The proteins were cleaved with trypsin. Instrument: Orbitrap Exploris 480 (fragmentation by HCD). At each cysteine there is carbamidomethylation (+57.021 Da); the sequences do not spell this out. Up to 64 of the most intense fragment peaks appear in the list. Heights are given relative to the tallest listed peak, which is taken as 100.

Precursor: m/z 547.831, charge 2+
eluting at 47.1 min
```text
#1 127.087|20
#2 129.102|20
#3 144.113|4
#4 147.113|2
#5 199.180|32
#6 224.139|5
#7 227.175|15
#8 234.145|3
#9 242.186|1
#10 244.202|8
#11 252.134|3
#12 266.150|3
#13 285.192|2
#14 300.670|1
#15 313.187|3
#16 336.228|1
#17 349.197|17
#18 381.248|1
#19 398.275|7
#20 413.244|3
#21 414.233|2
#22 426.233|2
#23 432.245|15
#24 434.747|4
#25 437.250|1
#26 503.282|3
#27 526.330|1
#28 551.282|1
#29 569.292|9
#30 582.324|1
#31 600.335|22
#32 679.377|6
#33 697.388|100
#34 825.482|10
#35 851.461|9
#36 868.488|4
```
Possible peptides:
1. LIK(carb)PPAPTSK [75%]
2. (carb)-LIKPPAPTSK [15%]
Too few site-determining ions to place the modification firmly.
Neutral mass: 1093.647 Da
Interpreted peaks, taking the likeliest candidate: 129.10 y1-H2O, 147.11 y1, 199.18 a2, 227.18 b2, 234.15 y2, 266.15 internal PPA, 285.19 internal IK(carb), 300.67 y6^2+, 349.20 y7^2+, 381.25 b3-NH3, 398.28 b3, 414.23 y4-H2O, 426.23 y8-NH3^2+, 432.25 y4, 434.75 y8^2+, 437.25 internal K(carb)PPA, 503.28 y5, 551.28 internal PPAPTS, 582.32 y6-H2O, 600.34 y6, 679.38 y7-H2O, 697.39 y7, 851.46 y8-NH3, 868.49 y8